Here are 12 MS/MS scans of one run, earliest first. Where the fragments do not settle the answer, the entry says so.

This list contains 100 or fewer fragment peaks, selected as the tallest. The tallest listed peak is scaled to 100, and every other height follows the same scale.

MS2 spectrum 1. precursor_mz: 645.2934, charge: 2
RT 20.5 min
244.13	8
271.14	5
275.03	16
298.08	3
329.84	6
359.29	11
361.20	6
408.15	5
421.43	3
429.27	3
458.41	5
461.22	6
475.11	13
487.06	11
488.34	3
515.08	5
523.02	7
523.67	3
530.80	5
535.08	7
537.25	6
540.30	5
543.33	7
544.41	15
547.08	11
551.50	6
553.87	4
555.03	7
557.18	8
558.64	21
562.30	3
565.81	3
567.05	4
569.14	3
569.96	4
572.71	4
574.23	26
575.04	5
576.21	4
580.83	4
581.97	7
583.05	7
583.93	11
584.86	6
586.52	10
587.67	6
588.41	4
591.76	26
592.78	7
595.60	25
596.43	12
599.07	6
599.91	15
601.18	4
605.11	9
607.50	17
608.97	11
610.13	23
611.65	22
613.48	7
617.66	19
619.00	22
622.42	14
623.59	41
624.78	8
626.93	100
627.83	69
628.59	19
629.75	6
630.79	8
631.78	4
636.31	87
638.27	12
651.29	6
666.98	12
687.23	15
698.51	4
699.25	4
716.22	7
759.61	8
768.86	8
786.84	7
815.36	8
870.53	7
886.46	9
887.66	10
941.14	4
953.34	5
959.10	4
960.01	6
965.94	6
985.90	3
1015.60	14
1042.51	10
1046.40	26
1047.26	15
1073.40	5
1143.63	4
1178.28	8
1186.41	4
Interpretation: NC[+57.0215]EAGAISQN[+0.9840]PK
Probability correct: 95%
Explained intensity: 25%
Source protein: (4Fe-4S)-binding protein (B2M23_08025, A0AAC9QTM9)
Measured neutral mass: 1288.572 Da
Order taken from the database: N1-C2, G5-A6, P11-K12
Peak assignments: y2 (244.13); y3 (359.29); y4 (487.06); y5 (574.23); y6 (687.23); y8 (815.36); y9 (886.46); y10 (1015.60); b2 (275.03); b4 (475.11); b7 (716.22); b10 (1046.40); y5-17 (557.18); b5-17 (515.08); b7-17 (699.25); precursor-18(2+) (636.31); y5 isotope (575.04); b10 isotope (1047.26)

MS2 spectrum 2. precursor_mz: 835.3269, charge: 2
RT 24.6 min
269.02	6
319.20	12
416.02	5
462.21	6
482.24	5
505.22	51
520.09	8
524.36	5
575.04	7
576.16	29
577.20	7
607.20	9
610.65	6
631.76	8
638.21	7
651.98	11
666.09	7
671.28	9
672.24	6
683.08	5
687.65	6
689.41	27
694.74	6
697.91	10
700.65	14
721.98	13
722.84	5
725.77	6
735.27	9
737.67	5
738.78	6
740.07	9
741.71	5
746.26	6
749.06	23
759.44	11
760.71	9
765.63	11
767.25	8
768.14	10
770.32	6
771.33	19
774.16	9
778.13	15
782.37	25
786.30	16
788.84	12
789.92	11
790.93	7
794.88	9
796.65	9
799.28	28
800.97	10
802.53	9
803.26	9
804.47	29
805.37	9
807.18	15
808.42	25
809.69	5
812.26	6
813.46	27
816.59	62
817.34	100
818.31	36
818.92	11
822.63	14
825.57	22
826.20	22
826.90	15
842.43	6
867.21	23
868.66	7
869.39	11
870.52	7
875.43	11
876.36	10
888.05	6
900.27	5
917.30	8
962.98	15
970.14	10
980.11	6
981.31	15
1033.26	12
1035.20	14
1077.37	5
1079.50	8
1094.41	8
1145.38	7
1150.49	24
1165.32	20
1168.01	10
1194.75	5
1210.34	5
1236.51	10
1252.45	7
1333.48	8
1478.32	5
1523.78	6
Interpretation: C[+57.0215]DDEN[+0.9840]C[+57.0215]GELASVGSR
Probability correct: 99%
Explained intensity: 25%
Source protein: Isoleucine--tRNA ligase (ileS, A0AAC9W1N0)
Measured neutral mass: 1668.639 Da
Order taken from the database: C1-D2, D3-E4, G7-E8, G13-R15
Peak assignments: y3 (319.20); y5 (505.22); y6 (576.16); y7 (689.41); y9 (875.43); y10 (1035.20); y11 (1150.49); y13(2+) (697.91); b4 (520.09); b8 (981.31); b9 (1094.41); b10 (1165.32); b11 (1252.45); y7-18 (671.28); b6-17 (778.13); b9-17 (1077.37); b12-18 (1333.48); b14-17 (1478.32); a5 (607.20); a6 (767.25); precursor-18(2+) (826.20); y6 isotope (577.20)

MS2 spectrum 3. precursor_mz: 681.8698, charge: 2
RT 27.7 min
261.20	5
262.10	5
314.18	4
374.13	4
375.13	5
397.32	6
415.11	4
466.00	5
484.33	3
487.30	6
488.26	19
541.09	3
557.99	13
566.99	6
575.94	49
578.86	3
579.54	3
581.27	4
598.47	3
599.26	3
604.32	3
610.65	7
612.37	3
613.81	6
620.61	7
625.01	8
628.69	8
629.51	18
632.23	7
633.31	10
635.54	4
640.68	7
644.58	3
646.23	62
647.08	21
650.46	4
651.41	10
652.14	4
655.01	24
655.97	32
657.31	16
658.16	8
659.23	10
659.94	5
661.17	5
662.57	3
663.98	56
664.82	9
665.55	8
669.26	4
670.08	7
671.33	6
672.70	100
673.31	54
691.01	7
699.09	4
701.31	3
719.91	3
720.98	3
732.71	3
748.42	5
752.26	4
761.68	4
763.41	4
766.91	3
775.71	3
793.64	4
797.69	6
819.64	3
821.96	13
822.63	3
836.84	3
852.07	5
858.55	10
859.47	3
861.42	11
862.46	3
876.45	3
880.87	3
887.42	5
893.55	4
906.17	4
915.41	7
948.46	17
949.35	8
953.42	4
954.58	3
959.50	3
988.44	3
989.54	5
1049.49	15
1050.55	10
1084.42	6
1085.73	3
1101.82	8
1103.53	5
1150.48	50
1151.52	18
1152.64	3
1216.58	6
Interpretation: VLTTSC[+57.0215]N[+0.9840]VLLNK
Probability correct: 80%
Competing matches: VLTTSC[+57.0215]NVLLN[+0.9840]K (20%)
Same sequence; the site is what is uncertain.
Measured neutral mass: 1361.725 Da
Peak assignments, assuming the first: y2 (261.20); y3 (374.13); y4 (487.30); y6 (701.31); y7 (861.42); y8 (948.46); y9 (1049.49); y10 (1150.48); y10(2+) (575.94); b3 (314.18); b4 (415.11); b8 (876.45); b9 (989.54); b11 (1216.58); b4-18 (397.32); b5-18 (484.33); b8-18 (858.55); precursor-18(2+) (672.70); y7 isotope (862.46); y8 isotope (949.35); y9 isotope (1050.55); y10 isotope (1151.52)

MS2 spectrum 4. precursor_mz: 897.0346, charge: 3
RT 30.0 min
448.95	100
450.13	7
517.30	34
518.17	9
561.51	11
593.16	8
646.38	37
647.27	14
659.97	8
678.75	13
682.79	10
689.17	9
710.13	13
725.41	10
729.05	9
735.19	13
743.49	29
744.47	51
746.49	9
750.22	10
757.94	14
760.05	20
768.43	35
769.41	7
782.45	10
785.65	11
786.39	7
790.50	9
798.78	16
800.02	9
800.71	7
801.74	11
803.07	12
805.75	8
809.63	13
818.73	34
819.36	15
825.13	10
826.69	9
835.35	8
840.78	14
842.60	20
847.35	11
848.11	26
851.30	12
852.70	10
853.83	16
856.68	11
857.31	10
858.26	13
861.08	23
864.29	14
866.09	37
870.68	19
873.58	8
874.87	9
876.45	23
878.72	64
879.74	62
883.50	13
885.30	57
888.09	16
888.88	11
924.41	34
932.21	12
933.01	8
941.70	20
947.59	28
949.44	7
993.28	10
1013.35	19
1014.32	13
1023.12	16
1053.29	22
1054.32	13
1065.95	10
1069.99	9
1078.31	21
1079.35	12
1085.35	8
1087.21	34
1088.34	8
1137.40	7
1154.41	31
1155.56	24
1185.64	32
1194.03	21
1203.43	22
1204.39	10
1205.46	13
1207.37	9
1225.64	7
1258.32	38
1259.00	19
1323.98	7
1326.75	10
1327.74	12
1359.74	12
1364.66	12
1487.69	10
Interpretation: N[+0.9840]WEEKDEDGVC[+57.0215]TATEDYEDVQR
Probability correct: 80%
Measured neutral mass: 2688.082 Da
Peak assignments: y4 (517.30); y5 (646.38); y7 (924.41); y8 (1053.29); y9 (1154.41); y10 (1225.64); y11 (1326.75); b10 (1203.43); b13(2+) (768.43); b14(2+) (818.73); b15(2+) (883.50); b18(2+) (1087.21); b20(2+) (1194.03); b21(2+) (1258.32); y9-17 (1137.40); b6-17 (786.39); y4 isotope (518.17); y5 isotope (647.27); y8 isotope (1054.32); y9 isotope (1155.56); b10 isotope (1204.39)

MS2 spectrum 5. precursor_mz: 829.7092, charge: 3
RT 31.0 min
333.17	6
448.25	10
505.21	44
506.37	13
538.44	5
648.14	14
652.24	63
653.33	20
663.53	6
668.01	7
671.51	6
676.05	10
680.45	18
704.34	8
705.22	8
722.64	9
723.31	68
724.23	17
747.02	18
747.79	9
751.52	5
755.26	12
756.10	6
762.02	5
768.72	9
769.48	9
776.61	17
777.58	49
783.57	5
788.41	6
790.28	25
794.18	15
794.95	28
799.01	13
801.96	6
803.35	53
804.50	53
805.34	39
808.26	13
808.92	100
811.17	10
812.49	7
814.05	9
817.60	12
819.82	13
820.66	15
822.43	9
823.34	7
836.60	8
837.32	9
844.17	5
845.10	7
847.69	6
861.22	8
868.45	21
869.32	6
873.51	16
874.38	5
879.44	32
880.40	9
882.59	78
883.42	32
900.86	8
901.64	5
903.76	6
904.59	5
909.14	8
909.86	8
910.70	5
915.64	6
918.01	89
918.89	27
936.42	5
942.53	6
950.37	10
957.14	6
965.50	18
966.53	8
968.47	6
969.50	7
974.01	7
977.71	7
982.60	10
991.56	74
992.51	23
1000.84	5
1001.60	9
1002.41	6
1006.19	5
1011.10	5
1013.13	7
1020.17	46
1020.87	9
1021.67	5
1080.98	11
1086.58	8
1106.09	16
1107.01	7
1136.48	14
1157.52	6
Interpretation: YYDIEGAHAC[+57.0215]GIDAAGVAFGN[+0.9840]GTR as its M+1 isotope
Probability correct: 90%
Explained intensity: 44%
Measured neutral mass: 2486.106 Da (M+1 peak)
Order taken from the database: D3-I12, D13-A14, T23-R24
Peak assignments: y3 (333.17); y4 (448.25); y5 (505.21); y6 (652.24); y7 (723.31); y8 (822.43); y9 (879.44); y10 (950.37); y12 (1136.48); y22(2+) (1080.98); b12(2+) (676.05); b14(2+) (768.72); b15(2+) (804.50); b17(2+) (882.59); b18(2+) (918.01); b19(2+) (991.56); b20(2+) (1020.17); b22(2+) (1106.09); b19-18(2+) (982.60); y18(2+) or b17-18(2+) (873.51); y5 isotope (506.37); y6 isotope (653.33); y7 isotope (724.23); y9 isotope (880.40)

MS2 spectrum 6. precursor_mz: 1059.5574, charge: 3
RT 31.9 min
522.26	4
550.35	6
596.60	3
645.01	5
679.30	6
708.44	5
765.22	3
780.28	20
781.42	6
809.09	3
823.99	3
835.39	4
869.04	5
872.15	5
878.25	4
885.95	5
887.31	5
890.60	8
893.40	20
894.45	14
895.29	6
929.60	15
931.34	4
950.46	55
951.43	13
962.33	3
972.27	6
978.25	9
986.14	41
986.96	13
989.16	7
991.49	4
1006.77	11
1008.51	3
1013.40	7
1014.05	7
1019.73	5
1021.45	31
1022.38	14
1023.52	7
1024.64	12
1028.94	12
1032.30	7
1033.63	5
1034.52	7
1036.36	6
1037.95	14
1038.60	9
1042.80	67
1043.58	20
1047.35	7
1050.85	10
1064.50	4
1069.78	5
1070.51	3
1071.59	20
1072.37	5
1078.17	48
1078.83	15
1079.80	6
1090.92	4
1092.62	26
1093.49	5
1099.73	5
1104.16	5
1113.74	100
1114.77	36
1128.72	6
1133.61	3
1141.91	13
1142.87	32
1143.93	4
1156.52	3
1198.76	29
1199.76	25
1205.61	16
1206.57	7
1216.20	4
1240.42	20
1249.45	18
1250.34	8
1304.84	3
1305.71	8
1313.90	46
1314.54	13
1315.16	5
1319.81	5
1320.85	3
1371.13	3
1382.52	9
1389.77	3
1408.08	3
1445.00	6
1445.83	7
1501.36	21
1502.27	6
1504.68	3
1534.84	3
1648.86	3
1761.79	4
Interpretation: SLVIHPATTTHQQLSGDALLAAGITEDM[+15.9949]IR as its M+1 isotope
Probability correct: 99%
Explained intensity: 56%
Measured neutral mass: 3175.650 Da (M+1 peak)
Order taken from the database: S1-I4, H5-T9, T10-Q13, S15-G16, E26-D27, M28-I29
Peak assignments: y5 (679.30); y6 (780.28); y7 (893.40); y8 (950.46); y9 (1021.45); y10 (1092.62); y11 (1205.61); y13 (1389.77); y14 (1504.68); y16 (1648.86); y17 (1761.79); y21(2+) (1128.72); y26(2+) (1382.52); b18(2+) (929.60); b19(2+) (986.14); b20(2+) (1042.80); b22(2+) (1113.74); b23(2+) (1141.91); b24(2+) (1198.76); b25(2+) (1249.45); b27(2+) (1371.13); b29(2+) (1501.36); b25-18(2+) (1240.42); y20(2+) or b21(2+) (1078.17); b26(2+) or y25(2+) (1313.90); y7 isotope (894.45); y8 isotope (951.43); y9 isotope (1022.38); y10 isotope (1093.49); y11 isotope (1206.57)

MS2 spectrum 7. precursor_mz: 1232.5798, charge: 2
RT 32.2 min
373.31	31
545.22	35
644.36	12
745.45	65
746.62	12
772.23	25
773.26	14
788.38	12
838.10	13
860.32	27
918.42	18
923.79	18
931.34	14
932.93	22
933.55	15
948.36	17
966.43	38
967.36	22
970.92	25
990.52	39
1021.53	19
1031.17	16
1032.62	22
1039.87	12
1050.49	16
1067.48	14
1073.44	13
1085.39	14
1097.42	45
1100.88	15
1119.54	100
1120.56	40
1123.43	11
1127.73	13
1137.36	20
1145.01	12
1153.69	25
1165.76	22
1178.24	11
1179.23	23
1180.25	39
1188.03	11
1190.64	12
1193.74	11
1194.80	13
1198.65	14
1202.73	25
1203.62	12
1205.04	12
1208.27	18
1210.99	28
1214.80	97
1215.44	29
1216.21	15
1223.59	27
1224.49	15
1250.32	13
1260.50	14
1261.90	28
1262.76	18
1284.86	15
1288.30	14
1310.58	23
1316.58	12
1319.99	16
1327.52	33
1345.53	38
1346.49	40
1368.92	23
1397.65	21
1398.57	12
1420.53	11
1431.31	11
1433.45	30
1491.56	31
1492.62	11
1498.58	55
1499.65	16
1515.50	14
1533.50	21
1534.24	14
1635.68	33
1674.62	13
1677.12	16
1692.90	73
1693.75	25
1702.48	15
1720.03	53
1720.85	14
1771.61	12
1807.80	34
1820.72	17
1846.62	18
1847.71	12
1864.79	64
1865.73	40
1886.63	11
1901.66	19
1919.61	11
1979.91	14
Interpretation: GTLNVDGN[+0.9840]GHTYDSTADTVGDLLK
Probability correct: 98%
Explained intensity: 51%
Measured neutral mass: 2463.145 Da
Order taken from the database: G1-T2, N4-V5, Y12-D13, G20-D21, L22-K24
Peak assignments: y3 (373.31); y5 (545.22); y6 (644.36); y7 (745.45); y8 (860.32); y9 (931.34); y10 (1032.62); y11 (1119.54); y13 (1397.65); y14 (1498.58); y15 (1635.68); y16 (1692.90); y17 (1807.80); y18 (1864.79); y18(2+) (932.93); y19 (1979.91); y19(2+) (990.52); y21(2+) (1097.42); y22(2+) (1153.69); b8 (772.23); b10 (966.43); b11 (1067.48); b13 (1345.53); b15 (1533.50); b18 (1820.72); b19 (1919.61); b10-18 (948.36); b11-17 (1050.49); b13-18 (1327.52); b15-18 (1515.50); b19-18 (1901.66); precursor-18(2+) (1223.59); y7 isotope (746.62); b8 isotope (773.26); b10 isotope (967.36); y11 isotope (1120.56); y13 isotope (1398.57); y14 isotope (1499.65); y16 isotope (1693.75); y18 isotope (1865.73)

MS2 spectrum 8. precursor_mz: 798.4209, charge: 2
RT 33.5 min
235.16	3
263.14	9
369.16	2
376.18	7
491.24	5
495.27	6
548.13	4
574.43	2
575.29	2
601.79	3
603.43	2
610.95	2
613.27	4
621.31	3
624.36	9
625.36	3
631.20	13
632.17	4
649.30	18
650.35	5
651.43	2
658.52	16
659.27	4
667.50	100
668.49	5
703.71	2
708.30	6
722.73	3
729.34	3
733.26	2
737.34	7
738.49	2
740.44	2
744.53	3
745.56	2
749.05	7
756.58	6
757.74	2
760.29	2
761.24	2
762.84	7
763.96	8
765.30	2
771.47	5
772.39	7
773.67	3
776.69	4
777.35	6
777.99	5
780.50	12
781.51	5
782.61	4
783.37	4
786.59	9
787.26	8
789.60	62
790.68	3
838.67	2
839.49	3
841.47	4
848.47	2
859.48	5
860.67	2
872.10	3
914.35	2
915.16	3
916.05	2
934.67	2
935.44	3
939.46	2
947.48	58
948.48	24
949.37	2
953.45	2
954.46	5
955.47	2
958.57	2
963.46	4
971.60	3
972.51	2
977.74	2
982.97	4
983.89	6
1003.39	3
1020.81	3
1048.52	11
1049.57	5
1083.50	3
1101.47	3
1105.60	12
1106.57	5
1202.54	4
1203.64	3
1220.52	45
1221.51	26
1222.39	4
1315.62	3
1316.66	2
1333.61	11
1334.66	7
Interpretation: VYLN[+0.9840]GTPLLENSFK
Probability correct: 99%
Explained intensity: 69%
Measured neutral mass: 1594.827 Da
Order taken from the database: V1-Y2, P7-L8, N11-K14
Peak assignments: y4 (495.27); y5 (624.36); y6 (737.34); y8 (947.48); y9 (1048.52); y10 (1105.60); y11 (1220.52); y12 (1333.61); y12(2+) (667.50); b2 (263.14); b3 (376.18); b4 (491.24); b6 (649.30); b8 (859.48); b9 (972.51); b10 (1101.47); y11-18 (1202.54); y12-18 (1315.62); y12-18(2+) (658.52); b6-18 (631.20); b7-17 (729.34); b8-18 (841.47); b9-18 (954.46); b10-18 (1083.50); a2 (235.16); a6 (621.31); precursor-18(2+) (789.60); y5 isotope (625.36); b6 isotope (650.35); y6 isotope (738.49); b8 isotope (860.67); y8 isotope (948.48); y9 isotope (1049.57); y10 isotope (1106.57); y11 isotope (1221.51); y12 isotope (1334.66)

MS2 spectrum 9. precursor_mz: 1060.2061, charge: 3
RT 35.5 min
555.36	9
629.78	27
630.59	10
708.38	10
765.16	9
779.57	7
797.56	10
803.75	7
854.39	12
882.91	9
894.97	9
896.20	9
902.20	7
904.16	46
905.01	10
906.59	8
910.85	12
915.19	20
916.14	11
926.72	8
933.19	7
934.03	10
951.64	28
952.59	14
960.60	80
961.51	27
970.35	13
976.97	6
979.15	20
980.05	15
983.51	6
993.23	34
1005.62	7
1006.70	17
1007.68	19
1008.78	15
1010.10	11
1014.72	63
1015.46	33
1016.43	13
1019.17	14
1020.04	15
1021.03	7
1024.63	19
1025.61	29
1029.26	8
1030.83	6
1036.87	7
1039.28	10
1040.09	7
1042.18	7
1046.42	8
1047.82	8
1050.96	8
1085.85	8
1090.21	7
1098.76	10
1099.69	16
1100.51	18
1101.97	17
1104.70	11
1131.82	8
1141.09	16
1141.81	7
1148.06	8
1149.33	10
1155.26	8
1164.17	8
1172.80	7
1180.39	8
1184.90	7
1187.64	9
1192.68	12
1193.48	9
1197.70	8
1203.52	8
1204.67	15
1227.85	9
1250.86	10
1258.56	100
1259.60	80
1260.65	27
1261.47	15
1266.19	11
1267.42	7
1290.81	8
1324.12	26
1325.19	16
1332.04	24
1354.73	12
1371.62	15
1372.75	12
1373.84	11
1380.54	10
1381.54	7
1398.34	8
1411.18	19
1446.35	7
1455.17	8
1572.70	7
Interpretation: VIDNIHTADAVTDQIEALPSVDDLTLENR as its M+1 isotope
Probability correct: 98%
Explained intensity: 30%
Measured neutral mass: 3177.596 Da (M+1 peak)
Order taken from the database: V1-I5, H6-V11, T12-A17, P19-V21, D22-T25, L26-R29
Peak assignments: y11 (1258.56); y12 (1371.62); y18(2+) (1014.72); b5 (555.36); b17(2+) (904.16); b18(2+) (960.60); b21(2+) (1101.97); b25(2+) (1324.12); y12-17 (1354.73); y11 isotope (1259.60); y12 isotope (1372.75)

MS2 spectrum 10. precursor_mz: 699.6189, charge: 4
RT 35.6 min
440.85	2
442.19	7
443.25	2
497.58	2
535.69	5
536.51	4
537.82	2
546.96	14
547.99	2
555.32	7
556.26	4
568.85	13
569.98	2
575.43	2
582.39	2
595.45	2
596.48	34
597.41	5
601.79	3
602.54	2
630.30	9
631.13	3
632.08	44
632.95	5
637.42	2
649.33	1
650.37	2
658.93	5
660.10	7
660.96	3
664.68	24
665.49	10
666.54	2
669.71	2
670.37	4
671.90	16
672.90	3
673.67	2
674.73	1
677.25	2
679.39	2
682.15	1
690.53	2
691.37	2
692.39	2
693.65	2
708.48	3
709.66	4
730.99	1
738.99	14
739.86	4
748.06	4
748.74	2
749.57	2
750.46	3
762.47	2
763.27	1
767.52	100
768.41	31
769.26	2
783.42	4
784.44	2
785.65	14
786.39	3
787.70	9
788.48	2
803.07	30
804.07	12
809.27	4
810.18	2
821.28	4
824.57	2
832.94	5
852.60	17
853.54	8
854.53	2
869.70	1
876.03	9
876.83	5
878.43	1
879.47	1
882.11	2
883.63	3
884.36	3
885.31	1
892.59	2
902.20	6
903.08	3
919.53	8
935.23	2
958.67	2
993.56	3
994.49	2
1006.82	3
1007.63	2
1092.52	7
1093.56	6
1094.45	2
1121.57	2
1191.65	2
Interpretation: AVEAAIDLPLVVAGC[+57.0215]NN[+0.9840]AEKDGDLLVK
Probability correct: 45%
Competing matches: AVEAAIDLPLVVAGC[+57.0215]N[+0.9840]NAEKDGDLLVK (15%)
Same sequence; the site is what is uncertain.
Measured neutral mass: 2794.446 Da
Peak assignments, assuming the first: y13(2+) (738.99); y14(2+) (767.52); y15(2+) (803.07); y16(2+) (852.60); y16(3+) (568.85); y18(2+) (958.67); y19(3+) (671.90); y22(3+) (785.65); y25(3+) (876.03); b5 (442.19); b6 (555.32); b7 (670.37); b8 (783.42); b10 (993.56); b11 (1092.52); b11(2+) (546.96); b12 (1191.65); b12(2+) (596.48); b13(2+) (632.08); b5 isotope (443.25); b8 isotope (784.44); b10 isotope (994.49); b11 isotope (1093.56)

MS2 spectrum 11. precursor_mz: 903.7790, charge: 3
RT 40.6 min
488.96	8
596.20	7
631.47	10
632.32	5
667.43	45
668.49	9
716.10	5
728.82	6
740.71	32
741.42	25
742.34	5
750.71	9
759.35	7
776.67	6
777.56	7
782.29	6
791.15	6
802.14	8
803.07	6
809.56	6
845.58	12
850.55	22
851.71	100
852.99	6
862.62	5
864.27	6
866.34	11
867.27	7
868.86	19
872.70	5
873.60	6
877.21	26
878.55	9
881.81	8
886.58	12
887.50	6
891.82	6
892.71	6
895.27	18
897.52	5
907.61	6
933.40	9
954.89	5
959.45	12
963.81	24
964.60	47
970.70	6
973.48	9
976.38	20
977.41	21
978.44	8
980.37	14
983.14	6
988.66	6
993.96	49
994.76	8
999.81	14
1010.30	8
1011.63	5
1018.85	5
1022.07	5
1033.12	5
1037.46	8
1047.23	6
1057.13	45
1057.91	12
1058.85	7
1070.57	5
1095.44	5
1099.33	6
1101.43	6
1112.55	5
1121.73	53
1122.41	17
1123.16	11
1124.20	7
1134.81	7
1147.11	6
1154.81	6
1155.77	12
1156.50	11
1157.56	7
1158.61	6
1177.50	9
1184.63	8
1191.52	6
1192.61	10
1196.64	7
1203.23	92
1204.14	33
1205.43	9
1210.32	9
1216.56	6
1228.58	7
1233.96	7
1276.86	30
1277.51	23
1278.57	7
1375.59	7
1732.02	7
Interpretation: GVFYEDAIDFAFPGAYKDALEELK as its M+1 isotope
Probability correct: 99%
Explained intensity: 39%
Source protein: Trigger factor (tig, A0ABT5UNS9)
Measured neutral mass: 2708.315 Da (M+1 peak)
Order taken from the database: G1-V2, P13-A19, L20-K24
Peak assignments: y5 (631.47); y12(2+) (667.43); y13(2+) (740.71); y14(2+) (776.67); y16(2+) (907.61); y17(2+) (963.81); y18(2+) (999.81); y19(2+) (1057.13); y20(2+) (1121.73); y21(2+) (1203.23); y22(2+) (1276.86); y22(3+) (851.71); b5 (596.20); b7 (782.29); b8 (895.27); b9 (1010.30); b11 (1228.58); b12 (1375.59); y5 isotope (632.32)

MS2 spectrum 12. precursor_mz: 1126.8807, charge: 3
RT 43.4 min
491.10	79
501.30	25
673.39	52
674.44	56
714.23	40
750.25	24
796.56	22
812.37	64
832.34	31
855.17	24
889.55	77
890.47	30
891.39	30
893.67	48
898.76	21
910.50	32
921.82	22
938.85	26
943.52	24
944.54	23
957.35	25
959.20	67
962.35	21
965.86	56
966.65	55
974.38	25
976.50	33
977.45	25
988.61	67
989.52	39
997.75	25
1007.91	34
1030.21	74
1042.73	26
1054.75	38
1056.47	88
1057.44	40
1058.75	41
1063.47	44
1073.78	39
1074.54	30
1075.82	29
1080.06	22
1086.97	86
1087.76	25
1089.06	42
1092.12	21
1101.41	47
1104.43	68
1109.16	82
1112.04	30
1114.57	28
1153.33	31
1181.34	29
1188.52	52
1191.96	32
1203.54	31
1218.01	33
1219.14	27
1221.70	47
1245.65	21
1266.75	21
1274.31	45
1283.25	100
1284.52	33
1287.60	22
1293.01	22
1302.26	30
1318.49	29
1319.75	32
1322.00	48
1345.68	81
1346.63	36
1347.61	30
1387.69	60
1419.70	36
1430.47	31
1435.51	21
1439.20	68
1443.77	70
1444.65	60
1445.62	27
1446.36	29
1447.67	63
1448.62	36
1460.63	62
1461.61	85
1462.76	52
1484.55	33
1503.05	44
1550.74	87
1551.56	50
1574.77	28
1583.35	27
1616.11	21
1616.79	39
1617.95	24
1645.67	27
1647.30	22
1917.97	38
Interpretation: ALAMNPDVMLFDEPTSALDPEMVGEVLNVMK as its M+2 isotope
Probability correct: 80%
Competing matches: ALAMNPDVMLFDEPTSALDPEMVGEVLN[+0.9840]VMK as its M+1 isotope (5%)
The 1 Da shift has two readings: isotope or deamidation.
Measured neutral mass: 3377.620 Da (M+2 peak)
Peak assignments, assuming the first: y4 (491.10); y7 (832.34); y8 (889.55); y9 (988.61); y12 (1345.68); y13 (1460.63); y18(2+) (965.86); y19(2+) (1030.21); y22(2+) (1218.01); y23(2+) (1283.25); b5 (501.30); b8 (812.37); b9 (943.52); b10 (1056.47); b11 (1203.54); b12 (1318.49); b13 (1447.67); b15 (1645.67); b18(2+) (959.20); b27(2+) (1443.77); b29(2+) (1550.74); b30(2+) (1616.11); y8 isotope (890.47); y9 isotope (989.52); b10 isotope (1057.44); y12 isotope (1346.63); b13 isotope (1448.62)

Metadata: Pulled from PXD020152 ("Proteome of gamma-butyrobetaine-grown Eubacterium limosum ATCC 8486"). Sample organism: Eubacterium limosum. Proteome of Eubacterium limosum grown on gamma-butyrobetaine to identify enzymes for its demethylation. Four biological replicate cultures were analyzed; comparison to lactate-grown cells comes from earlier datasets. Sample conditions: strain: ATCC 8486; genome: CP019962.1; material: cells; treatment: gamma-butyrobetaine as growth substrate; dose: 50 mM; medium: defined anaerobic low salt medium. Protein digestion was performed with trypsin. Mass spectrometer used: Orbitrap Fusion. Fragment masses are of low resolution, good to about 0.5 m/z.